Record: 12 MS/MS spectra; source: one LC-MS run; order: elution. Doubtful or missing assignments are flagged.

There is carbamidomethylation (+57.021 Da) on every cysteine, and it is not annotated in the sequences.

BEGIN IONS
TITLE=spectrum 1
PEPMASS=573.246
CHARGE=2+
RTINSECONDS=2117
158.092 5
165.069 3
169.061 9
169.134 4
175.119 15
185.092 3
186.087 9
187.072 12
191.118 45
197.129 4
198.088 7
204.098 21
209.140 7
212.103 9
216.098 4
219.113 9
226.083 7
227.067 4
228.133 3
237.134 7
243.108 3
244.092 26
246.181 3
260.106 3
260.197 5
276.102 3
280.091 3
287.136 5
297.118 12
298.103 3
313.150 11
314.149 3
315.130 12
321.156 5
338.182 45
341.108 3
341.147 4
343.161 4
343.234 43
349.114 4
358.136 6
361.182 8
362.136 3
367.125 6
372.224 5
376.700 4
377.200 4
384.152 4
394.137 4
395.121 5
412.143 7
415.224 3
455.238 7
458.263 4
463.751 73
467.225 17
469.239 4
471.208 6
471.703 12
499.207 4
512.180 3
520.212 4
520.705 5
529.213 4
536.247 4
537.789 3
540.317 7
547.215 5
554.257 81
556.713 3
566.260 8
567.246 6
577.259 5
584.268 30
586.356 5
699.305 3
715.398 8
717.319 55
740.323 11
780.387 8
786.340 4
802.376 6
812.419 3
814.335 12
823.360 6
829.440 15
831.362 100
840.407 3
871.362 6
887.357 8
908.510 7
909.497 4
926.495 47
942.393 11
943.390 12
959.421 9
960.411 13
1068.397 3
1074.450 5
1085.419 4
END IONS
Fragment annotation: 175.119 (y1), 338.182 (y2), 467.225 (y3), 554.257 (y4), 717.319 (y5), 831.362 (y6), 959.421 (y7), 1074.450 (y8), 187.072 (b2), 315.130 (b3), 158.092 (y1-NH3), 321.156 (y2-NH3), 536.247 (y4-H2O), 699.305 (y5-H2O), 814.335 (y6-NH3), 942.393 (y7-NH3), 471.208 (y7-H2O++), 471.703 (y7-NH3++), 529.213 (y8-NH3++), 169.061 (b2-H2O), 297.118 (b3-H2O), 298.103 (b3-NH3), 412.143 (b4-NH3), 287.136 (a3), 216.098 (internal N[Deamidated]Q-CO), 243.108 (internal QN), 244.092 (internal N[Deamidated]Q), 358.136 (internal N[Deamidated]QN), 943.390 (y7-NH3 13C)
Call: AN[Deamidated]QNYSEYR
Assignment confidence: low
Other possibilities: ANQ[Deamidated]NYSEYR, low
The site of the modification is ambiguous.

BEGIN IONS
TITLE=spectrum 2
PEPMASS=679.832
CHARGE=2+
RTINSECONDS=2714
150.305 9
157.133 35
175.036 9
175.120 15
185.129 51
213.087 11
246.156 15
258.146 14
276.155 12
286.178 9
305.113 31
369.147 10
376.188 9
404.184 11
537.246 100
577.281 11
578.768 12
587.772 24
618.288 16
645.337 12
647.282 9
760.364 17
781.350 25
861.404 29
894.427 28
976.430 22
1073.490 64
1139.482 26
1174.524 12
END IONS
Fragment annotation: 175.120 (y1), 246.156 (y2), 645.337 (y6), 760.364 (y7), 861.404 (y8), 976.430 (y9), 1073.490 (y10), 537.246 (y10++), 1174.524 (y11), 587.772 (y11++), 185.129 (b2), 286.178 (b3), 578.768 (y11-H2O++), 157.133 (a2), 213.087 (internal PN[Deamidated])
Call: ALTPN[Deamidated]TDAQAEAR
Assignment confidence: high

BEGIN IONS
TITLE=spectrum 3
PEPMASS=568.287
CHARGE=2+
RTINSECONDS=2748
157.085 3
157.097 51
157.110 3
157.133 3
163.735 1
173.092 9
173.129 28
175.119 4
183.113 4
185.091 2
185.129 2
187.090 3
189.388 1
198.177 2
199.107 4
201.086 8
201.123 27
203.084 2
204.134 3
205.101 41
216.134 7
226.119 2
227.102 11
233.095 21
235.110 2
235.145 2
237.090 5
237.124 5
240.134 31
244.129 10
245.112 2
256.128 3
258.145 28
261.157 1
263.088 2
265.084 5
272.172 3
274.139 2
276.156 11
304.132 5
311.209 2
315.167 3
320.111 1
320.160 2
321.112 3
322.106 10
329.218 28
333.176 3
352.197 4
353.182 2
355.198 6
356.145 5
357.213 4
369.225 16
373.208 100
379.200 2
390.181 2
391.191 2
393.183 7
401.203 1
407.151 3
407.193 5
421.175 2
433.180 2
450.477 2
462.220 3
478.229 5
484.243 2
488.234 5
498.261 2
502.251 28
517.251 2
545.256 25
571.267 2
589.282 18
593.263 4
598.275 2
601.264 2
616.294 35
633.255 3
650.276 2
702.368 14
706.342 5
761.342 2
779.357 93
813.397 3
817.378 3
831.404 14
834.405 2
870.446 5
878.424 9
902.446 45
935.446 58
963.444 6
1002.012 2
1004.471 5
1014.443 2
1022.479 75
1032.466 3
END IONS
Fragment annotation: 276.156 (y2), 373.208 (y3), 488.234 (y4), 545.256 (y5), 616.294 (y6), 779.357 (y7), 390.181 (y7++), 878.424 (y8), 935.446 (y9), 1022.479 (y10), 201.123 (b2), 258.145 (b3), 357.213 (b4), 355.198 (y3-H2O), 761.342 (y7-H2O), 1004.471 (y10-H2O), 183.113 (b2-H2O), 240.134 (b3-H2O), 173.129 (a2), 329.218 (a4), 157.097 (internal GV), 199.107 (internal PE-CO), 226.119 (internal SGV-H2O), 227.102 (internal PE), 235.110 (internal YA), 244.129 (internal SGV), 320.160 (internal GVY), 407.193 (internal SGVY)
Call: ISGVYAGDPEK
Assignment confidence: high

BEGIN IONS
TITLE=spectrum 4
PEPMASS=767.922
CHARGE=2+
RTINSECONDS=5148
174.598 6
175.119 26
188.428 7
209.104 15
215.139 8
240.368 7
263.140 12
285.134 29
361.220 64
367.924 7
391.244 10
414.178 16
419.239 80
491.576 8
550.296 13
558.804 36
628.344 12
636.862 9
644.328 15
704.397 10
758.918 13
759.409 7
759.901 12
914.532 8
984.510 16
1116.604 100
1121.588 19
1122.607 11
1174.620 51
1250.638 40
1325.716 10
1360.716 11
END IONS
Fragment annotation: 175.119 (y1), 361.220 (y3), 1116.604 (y10), 558.804 (y10++), 636.862 (y11++), 263.140 (b2), 419.239 (b3), 1174.620 (b10), 1360.716 (b12), 550.296 (y10-NH3++), 628.344 (b11-H2O++), 391.244 (a3), 758.918 (precursor-H2O++), 759.409 (precursor-NH3++)
Call: VYRPPIIYGDVSR
Assignment confidence: medium

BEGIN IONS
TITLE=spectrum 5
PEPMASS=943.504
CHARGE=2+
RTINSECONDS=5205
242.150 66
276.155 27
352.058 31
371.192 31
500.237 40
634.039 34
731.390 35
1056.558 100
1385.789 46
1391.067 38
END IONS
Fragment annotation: 276.155 (y2), 731.390 (y6), 1056.558 (y9), 242.150 (b2), 371.192 (b3), 500.237 (b4)
Call: LQEELSKPEVIQDVEK with an M+2 precursor
Assignment confidence: fairly high

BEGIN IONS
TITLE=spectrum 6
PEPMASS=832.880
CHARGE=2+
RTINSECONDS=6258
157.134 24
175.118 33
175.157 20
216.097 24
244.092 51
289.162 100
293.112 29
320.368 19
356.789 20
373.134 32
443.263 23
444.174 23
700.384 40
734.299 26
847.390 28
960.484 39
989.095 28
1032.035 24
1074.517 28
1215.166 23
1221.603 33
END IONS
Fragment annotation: 175.118 (y1), 289.162 (y2), 734.299 (y6), 847.390 (y7), 960.484 (y8), 1074.517 (y9), 1221.603 (y10), 244.092 (b2), 373.134 (b3), 444.174 (b4), 216.097 (a2)
Call: NEEAFNLLQSDN[Deamidated]NR
Assignment confidence: fairly high

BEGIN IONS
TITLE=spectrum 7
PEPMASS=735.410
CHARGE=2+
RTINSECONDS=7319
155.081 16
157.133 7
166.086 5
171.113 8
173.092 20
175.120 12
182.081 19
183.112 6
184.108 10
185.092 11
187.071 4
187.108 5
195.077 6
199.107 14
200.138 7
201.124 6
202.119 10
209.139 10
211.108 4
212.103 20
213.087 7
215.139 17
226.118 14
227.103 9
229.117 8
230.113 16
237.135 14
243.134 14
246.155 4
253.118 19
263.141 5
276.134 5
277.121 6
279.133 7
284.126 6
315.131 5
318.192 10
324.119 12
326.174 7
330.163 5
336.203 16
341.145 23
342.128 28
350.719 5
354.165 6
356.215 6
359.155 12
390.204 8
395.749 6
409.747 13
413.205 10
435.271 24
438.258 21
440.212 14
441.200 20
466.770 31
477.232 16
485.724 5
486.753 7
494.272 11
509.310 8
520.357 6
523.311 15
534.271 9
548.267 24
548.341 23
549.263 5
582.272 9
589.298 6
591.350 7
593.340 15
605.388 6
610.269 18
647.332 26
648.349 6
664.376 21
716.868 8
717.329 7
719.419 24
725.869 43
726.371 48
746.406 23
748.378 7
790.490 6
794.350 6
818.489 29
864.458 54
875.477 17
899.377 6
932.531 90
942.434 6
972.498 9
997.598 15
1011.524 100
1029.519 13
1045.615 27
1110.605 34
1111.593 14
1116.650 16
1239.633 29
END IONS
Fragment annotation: 182.081 (y1), 253.118 (y2), 354.165 (y3), 237.135 (b2), 336.203 (b3), 435.271 (b4), 719.419 (b8), 818.489 (b9), 409.747 (b9++), 438.258 (b10++), 932.531 (b11), 466.770 (b11++), 1045.615 (b12), 523.311 (b12++), 1116.650 (b13), 318.192 (b3-H2O), 209.139 (a2), 790.490 (a9)
Call: HVVVIGGGVGGIATAY
Assignment confidence: high

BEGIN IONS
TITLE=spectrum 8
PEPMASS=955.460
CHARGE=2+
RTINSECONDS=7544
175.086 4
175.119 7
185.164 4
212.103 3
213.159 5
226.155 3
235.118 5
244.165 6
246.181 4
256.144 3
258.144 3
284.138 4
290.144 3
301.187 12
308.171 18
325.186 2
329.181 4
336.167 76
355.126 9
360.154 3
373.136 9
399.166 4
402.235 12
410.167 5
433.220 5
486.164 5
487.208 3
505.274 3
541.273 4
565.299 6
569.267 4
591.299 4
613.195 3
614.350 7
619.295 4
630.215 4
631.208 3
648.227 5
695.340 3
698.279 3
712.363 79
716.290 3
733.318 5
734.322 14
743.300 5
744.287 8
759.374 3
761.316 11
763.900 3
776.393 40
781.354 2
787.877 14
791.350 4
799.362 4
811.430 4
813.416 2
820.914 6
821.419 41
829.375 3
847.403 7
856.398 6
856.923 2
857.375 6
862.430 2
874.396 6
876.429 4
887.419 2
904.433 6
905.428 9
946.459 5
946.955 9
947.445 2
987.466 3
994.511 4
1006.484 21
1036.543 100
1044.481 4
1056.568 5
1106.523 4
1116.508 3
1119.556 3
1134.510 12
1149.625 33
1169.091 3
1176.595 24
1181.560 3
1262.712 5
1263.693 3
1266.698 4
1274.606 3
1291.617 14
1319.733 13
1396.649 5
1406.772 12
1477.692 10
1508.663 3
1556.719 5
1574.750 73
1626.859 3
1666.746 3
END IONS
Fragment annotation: 244.165 (y2), 301.187 (y3), 402.235 (y4), 565.299 (y5), 776.393 (y7), 905.428 (y8), 1006.484 (y9), 1119.556 (y10), 1176.595 (y11), 1291.617 (y12), 1477.692 (y13), 1574.750 (y14), 787.877 (y14++), 856.398 (y15++), 336.167 (b3), 433.220 (b4), 619.295 (b5), 734.322 (b6), 791.350 (b7), 904.433 (b8), 1134.510 (b10), 1508.663 (b13), 1666.746 (b15), 226.155 (y2-H2O), 759.374 (y7-NH3), 887.419 (y8-H2O), 1274.606 (y12-NH3), 1556.719 (y14-H2O), 847.403 (y15-H2O++), 987.466 (b9-H2O), 1116.508 (b10-H2O), 308.171 (a3), 591.299 (a5), 1106.523 (a10), 946.459 (precursor-H2O++), 946.955 (precursor-NH3++), 212.103 (internal PN), 235.118 (internal HP), 256.144 (internal PW-CO), 284.138 (internal PW), 399.166 (internal PWD), 569.267 (internal PWDGI)
Call: [Formyl]-GLHPWDGITEPNYTGPK
Assignment confidence: medium

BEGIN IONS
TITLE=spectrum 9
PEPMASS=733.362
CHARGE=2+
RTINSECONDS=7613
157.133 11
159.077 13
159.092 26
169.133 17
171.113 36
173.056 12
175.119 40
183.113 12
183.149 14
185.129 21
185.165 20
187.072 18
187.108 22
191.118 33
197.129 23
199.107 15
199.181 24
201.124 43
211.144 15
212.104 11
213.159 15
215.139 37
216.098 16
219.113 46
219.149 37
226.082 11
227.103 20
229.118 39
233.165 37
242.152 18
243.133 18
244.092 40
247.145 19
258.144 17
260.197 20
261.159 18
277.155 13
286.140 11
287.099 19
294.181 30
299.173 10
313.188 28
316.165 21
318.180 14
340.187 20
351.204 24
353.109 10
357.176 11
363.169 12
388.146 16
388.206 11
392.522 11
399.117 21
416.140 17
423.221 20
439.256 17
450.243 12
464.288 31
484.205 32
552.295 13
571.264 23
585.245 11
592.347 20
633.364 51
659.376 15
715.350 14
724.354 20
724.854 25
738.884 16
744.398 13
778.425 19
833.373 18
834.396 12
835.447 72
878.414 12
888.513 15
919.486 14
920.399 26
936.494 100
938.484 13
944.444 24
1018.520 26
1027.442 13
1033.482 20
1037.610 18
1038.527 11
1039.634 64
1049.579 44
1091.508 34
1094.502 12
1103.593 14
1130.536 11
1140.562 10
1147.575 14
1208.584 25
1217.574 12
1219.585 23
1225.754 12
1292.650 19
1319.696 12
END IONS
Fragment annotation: 294.181 (y2), 351.204 (y3), 464.288 (y4), 592.347 (y5), 778.425 (y6), 835.447 (y7), 936.494 (y8), 1049.579 (y9), 173.056 (b2), 287.099 (b3), 416.140 (b4), 277.155 (y2-NH3), 399.117 (b4-NH3), 388.146 (a4), 724.354 (precursor-NH3++), 299.173 (internal QLG), 318.180 (internal LGF), 357.176 (internal NEL), 159.092 (imm. W), 724.854 (precursor-NH3++ 13C)
Call: GDNELTGWQLGFK with an M+1 precursor
Assignment confidence: high

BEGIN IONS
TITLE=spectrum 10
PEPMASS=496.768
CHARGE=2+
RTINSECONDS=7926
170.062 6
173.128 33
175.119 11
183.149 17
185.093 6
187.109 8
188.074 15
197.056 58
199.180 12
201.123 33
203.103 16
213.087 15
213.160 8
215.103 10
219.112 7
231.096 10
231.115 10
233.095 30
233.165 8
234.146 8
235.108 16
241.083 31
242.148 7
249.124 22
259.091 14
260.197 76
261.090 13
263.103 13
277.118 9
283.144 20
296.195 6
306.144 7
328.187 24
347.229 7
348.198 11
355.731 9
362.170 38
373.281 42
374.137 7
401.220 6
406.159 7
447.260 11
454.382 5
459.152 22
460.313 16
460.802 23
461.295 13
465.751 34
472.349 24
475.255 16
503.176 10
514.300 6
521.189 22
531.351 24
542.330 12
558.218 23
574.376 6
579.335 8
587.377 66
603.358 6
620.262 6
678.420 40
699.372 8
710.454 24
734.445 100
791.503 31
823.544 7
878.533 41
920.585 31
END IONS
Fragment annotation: 260.197 (y2), 373.281 (y3), 472.349 (y4), 587.377 (y5), 734.445 (y6), 259.091 (b2), 406.159 (b3), 521.189 (b4), 620.262 (b5), 241.083 (b2-H2O), 503.176 (b4-H2O), 231.096 (a2), 328.187 (internal DVI), 362.170 (internal FDV), 475.255 (internal FDVI)
Call: [Formyl]-TEFDVILK
Assignment confidence: fairly high

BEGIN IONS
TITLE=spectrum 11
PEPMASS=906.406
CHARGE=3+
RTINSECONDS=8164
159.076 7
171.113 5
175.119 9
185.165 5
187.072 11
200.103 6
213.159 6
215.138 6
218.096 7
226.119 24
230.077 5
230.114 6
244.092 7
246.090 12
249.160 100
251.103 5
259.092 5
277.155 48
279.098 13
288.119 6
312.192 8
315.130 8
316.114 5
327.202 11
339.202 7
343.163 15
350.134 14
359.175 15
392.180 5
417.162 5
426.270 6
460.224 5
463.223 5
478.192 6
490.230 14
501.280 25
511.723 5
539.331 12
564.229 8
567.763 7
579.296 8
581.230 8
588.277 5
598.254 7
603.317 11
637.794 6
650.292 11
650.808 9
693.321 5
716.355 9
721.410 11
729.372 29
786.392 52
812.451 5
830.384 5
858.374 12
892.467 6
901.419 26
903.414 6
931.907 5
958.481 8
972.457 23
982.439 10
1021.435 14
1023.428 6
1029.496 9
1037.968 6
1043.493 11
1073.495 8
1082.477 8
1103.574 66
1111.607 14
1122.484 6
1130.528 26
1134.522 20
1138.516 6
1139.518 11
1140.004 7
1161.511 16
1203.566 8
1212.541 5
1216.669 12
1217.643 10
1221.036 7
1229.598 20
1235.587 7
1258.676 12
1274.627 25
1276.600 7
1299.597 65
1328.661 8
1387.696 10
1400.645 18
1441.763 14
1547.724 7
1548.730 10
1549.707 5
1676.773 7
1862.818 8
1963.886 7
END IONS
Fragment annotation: 579.296 (y4), 716.355 (y5), 958.481 (y7), 1073.495 (y8), 1299.597 (y10), 650.292 (y10++), 1400.645 (y11), 1547.724 (y12), 1676.773 (y13), 903.414 (y14++), 1862.818 (y15), 931.907 (y15++), 1963.886 (y16), 982.439 (y16++), 1139.518 (y19++), 1221.036 (y20++), 277.155 (b2), 1037.968 (y17-NH3++), 1212.541 (y20-NH3++), 1023.428 (b9-H2O), 249.160 (a2), 288.119 (internal TGE), 315.130 (internal DAQ), 316.114 (internal GEE), 350.134 (internal YDA), 392.180 (internal LYD), 417.162 (internal TGEE), 463.223 (internal LYDA), 478.192 (internal YDAQ), 1548.730 (y12 13C)
Call: YLYDAQTGEEFTPEDLEHHYIF
Assignment confidence: high

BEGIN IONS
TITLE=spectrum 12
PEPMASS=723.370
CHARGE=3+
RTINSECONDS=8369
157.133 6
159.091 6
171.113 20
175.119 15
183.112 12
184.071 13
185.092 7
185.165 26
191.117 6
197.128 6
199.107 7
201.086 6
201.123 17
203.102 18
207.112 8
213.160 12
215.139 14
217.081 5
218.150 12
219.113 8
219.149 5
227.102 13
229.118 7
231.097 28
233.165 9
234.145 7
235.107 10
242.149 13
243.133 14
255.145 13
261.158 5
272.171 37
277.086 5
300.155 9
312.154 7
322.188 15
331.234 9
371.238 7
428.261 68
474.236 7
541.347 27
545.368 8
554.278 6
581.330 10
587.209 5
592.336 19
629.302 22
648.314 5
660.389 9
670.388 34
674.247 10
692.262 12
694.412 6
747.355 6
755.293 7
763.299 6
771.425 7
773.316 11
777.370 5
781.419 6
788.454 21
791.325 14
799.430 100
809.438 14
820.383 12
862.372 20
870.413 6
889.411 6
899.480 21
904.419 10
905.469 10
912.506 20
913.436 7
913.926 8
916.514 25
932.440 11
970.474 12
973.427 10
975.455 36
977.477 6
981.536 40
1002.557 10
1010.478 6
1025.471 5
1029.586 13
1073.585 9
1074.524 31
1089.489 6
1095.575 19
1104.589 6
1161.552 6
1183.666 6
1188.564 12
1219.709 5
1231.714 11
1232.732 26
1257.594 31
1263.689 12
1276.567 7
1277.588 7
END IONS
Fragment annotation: 218.150 (y2), 331.234 (y3), 545.368 (y5), 660.389 (y6), 788.454 (y7), 916.514 (y8), 1029.586 (y9), 1263.689 (y11), 277.086 (b2), 692.262 (b6), 791.325 (b7), 904.419 (b8), 201.123 (y2-NH3), 322.188 (y6-NH3++), 771.425 (y7-NH3), 899.480 (y8-NH3), 312.154 (b3-CH4SO), 587.209 (b5-H2O), 674.247 (b6-H2O), 773.316 (b7-H2O), 973.427 (b9-H2O)
Call: EM[Oxidation]VNDSVISFIQQDTLLAK with an M+1 precursor
Assignment confidence: high

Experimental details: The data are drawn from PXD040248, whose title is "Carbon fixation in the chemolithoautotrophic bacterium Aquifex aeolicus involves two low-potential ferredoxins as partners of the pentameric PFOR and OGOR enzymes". Sample source (organism): Aquifex aeolicus. Recorded for this sample: strain: VF5; material: cells; medium: SME mineral medium with thiosulfate under H2/CO2; time: late exponential phase; extract: total protein extract (5% SDS), S-Trap digestion. Peptides were generated by digestion with trypsin. Mass spectrometer: Q Exactive. Fragmentation method: HCD.